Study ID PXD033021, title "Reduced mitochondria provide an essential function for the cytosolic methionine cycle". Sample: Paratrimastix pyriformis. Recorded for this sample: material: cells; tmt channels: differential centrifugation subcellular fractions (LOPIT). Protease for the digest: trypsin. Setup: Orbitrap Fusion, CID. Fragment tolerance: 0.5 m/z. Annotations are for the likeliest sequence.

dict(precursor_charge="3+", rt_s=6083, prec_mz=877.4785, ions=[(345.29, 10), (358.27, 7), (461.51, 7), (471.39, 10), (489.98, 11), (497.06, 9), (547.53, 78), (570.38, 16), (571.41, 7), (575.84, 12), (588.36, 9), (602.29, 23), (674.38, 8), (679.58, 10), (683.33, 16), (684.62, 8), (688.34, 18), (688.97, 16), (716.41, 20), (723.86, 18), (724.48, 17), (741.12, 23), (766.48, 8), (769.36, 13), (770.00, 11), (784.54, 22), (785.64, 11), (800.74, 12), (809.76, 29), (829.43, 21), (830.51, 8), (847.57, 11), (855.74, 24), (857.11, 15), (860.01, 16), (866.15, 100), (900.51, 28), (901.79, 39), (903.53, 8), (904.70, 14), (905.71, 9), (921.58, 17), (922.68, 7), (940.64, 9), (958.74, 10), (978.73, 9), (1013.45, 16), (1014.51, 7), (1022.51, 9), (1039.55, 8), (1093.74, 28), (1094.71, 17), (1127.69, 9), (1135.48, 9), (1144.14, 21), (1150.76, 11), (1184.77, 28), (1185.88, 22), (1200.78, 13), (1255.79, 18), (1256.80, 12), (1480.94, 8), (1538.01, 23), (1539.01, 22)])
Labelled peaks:
y3: 345.29
y5: 588.36
y6: 716.41
y7: 829.43
y8: 900.51
y10: 1127.69
y11: 1184.77
y12: 1255.79
y14: 1480.94
y14++: 741.12
y15: 1538.01
y15++: 769.36
y17++: 855.74
b1: 358.27
b2: 471.39
b3: 570.38
b5: 784.54
b6: 921.58
b6++: 461.51
b7: 978.73
b7++: 489.98
b8: 1093.74
b8++: 547.53
b9: 1150.76
b9++: 575.84
b11++: 688.34
b12++: 723.86
b14++: 809.76
b15++: 866.15
b16++: 901.79
b5-H2O: 766.48
b6-H2O: 903.53
b11-H2O++: 679.58
b15-H2O++: 857.11
b4 or y13-H2O++: 683.33
y9 or b18-H2O++: 1013.45
b5 isotope: 785.64
y7 isotope: 830.51
b6 isotope: 922.68
b8 isotope: 1094.71
y11 isotope: 1185.88
y12 isotope: 1256.80
y15 isotope: 1539.01
Sequence: (tmt)-QIVLTHGN(deam)GPQAGNLALQQDLGR (prob. 98%)
Modifications: a TMT 6/10/11-plex tag on the N-terminus and deamidation on N8; Elemental formula: C110[13C]4H189N34[15N]O36; Theoretical neutral mass: 2629.4139 Da; Mass error: -0.1 ppm; Share of listed intensity explained: 77%; Backbone bonds with an ion: 17 of 22; Observed mass: 2629.414 Da